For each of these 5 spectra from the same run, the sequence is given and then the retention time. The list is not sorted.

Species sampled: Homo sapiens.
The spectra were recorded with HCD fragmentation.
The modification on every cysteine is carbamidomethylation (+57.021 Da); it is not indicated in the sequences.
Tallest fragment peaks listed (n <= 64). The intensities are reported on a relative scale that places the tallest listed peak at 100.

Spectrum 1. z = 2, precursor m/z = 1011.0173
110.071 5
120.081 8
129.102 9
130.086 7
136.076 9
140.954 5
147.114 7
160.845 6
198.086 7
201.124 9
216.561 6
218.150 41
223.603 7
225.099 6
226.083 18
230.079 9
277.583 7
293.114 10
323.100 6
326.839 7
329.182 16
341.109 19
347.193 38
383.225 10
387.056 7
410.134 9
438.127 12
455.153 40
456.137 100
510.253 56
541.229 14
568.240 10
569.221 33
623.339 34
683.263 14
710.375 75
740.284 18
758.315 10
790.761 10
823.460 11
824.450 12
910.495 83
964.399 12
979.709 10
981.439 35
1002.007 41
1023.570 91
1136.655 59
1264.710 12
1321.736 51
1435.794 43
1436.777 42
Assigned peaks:
- 456.14: b4-NH3
- 1023.57: y9
- 910.50: y8
- 710.38: y6
- 1136.66: y10
- 510.25: y4
- 1321.74: y12
- 1435.79: y13
- 1002.01: prec-H2O++
- 218.15: y2
- 455.15: b4-H2O
- 347.19: y3
- 981.44: b9-NH3
- 623.34: y5
- 569.22: b5-NH3
- 341.11: b3-NH3
- 740.28: b7-NH3
- 226.08: b2-NH3
- 329.18: y3-H2O
- 683.26: b6-NH3
- 1264.71: y11
- 823.46: y7
- 293.11: internal YE
- 568.24: b5-H2O
- 129.10: y1-H2O
- 230.08: internal ND
- 201.12: y2-NH3
- 136.08: Y immonium
- 130.09: y1-NH3
- 147.11: y1
- 225.10: b2-H2O
Candidates:
* QNDDLNGQILSLSLYEAK (99%)
RT (min): 51.1

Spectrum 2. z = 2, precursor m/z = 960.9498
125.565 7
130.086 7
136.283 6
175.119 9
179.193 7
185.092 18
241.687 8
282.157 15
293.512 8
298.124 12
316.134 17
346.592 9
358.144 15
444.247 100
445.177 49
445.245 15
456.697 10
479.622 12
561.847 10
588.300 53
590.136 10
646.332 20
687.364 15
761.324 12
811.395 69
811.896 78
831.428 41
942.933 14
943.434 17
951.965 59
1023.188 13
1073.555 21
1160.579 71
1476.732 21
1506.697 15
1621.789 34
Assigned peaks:
- 444.25: y4
- 1160.58: y12
- 588.30: y6
- 445.18: b4
- 831.43: y9
- 1476.73: y15
- 1073.56: y11
- 185.09: b2
- 943.43: b9-H2O
- 316.13: b3
- 687.36: y7
- 358.14: internal PME
- 298.12: b3-H2O
- 761.32: b7
- 130.09: y1-NH3
Candidates:
* SPMESTQSLEGSVGSPAEK (99%)
RT (min): 34.2

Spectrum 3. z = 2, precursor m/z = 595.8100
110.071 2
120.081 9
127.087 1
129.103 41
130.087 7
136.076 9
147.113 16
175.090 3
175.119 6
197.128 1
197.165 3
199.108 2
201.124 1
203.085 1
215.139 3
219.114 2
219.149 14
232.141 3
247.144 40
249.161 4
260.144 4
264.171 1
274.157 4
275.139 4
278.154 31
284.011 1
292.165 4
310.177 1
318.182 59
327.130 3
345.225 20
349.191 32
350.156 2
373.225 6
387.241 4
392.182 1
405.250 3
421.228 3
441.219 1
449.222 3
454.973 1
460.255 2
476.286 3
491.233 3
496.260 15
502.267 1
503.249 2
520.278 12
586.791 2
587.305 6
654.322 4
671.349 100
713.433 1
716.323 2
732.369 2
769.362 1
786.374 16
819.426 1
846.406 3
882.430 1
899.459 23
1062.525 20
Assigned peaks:
- 671.35: y6
- 899.46: y8
- 345.23: y3
- 1062.53: y9
- 786.37: y7
- 520.28: b4
- 136.08: Y immonium
- 587.31: prec-NH3++
- 175.12: y1
- 387.24: b3-H2O
- 292.17: b2
- 274.16: b2-H2O
- 654.32: y6-NH3
- 275.14: b2-NH3
- 405.25: b3
- 846.41: b7
- 232.14: y2
- 327.13: internal DPN
- 460.26: y4
- 503.25: b4-NH3
- 392.18: internal YLD
- 264.17: a2
- 502.27: b4-H2O
- 882.43: y8-NH3
Candidates:
* KYLDPNDLGR (99%)
RT (min): 31.7

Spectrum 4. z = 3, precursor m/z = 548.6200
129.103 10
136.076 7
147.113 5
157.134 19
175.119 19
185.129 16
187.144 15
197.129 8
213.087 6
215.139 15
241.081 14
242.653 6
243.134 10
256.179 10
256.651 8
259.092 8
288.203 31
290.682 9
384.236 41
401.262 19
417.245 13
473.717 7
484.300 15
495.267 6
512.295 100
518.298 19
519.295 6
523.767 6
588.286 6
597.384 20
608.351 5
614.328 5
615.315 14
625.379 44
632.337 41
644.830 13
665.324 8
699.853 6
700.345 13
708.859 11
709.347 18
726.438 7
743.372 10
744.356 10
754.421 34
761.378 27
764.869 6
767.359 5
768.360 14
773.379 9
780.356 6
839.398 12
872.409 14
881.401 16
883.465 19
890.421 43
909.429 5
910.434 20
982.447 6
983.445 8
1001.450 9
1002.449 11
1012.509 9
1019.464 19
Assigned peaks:
- 512.30: b4
- 625.38: b5
- 890.42: y7
- 632.34: y5
- 384.24: b3
- 754.42: b6
- 288.20: y2
- 761.38: y6
- 597.38: a5
- 518.30: y4
- 175.12: y1
- 1019.46: y8
- 883.47: b7
- 484.30: a4
- 215.14: internal LE-CO
- 872.41: y7-H2O
- 615.32: y5-NH3
- 241.08: internal EE-H2O
- 417.25: y3
- 1002.45: y8-H2O isotope
- 743.37: y6-H2O
- 256.18: b2
- 243.13: internal LE
- 1001.45: y8-H2O
- 1012.51: b8
- 259.09: internal EE
- 256.65: b4++
- 495.27: b4-NH3
- 614.33: y5-H2O
- 608.35: b5-NH3
Candidates:
* RVQQLEEENTELR (99%)
RT (min): 29.4

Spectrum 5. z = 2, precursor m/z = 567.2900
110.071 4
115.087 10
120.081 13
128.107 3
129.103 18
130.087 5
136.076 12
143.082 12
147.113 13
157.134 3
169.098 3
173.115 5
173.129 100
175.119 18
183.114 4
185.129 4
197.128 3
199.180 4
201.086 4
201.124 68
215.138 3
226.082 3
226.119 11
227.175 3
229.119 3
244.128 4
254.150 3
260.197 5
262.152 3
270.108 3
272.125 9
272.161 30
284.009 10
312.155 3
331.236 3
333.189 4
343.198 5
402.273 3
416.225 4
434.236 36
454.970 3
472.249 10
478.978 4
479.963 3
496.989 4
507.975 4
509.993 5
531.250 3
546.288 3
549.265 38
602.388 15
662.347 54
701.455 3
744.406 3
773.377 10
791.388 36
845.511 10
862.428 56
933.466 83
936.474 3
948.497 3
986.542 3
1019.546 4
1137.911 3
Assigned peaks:
- 173.13: a2
- 933.47: y9
- 201.12: b2
- 862.43: y8
- 662.35: y6
- 549.27: y5
- 434.24: y4
- 791.39: y7
- 272.16: b3
- 175.12: y1
- 143.08: internal AA
- 115.09: internal AA-CO
- 773.38: y7-H2O
- 272.13: internal AAE
- 343.20: b4
- 201.09: internal AE
- 185.13: internal LA
- 416.23: y4-H2O
- 183.11: b2-H2O
- 333.19: y3
- 157.13: internal LA-CO
- 262.15: y2
- 254.15: b3-H2O
- 229.12: internal ID
- 531.25: y5-H2O
Candidates:
* SLAAEIDTASR (90%)
RT (min): 37.0